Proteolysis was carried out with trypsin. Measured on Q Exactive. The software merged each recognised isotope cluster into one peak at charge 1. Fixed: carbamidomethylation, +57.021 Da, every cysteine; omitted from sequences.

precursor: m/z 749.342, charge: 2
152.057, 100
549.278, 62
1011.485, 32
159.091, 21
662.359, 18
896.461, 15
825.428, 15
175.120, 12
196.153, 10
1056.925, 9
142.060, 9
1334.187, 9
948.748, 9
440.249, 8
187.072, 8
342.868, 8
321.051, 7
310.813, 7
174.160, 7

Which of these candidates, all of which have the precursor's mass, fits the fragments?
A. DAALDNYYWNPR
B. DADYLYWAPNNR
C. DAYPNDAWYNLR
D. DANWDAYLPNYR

DANWDAYLPNYR, option D. The b and y ions that match come to 2 for A, 2 for B, 2 for C and 7 for D.

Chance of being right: 99%
Ions assigned:
159.091,Imm-W
175.120,y1
187.072,b2
549.278,y4
662.359,y5
825.428,y6
896.461,y7
1011.485,y8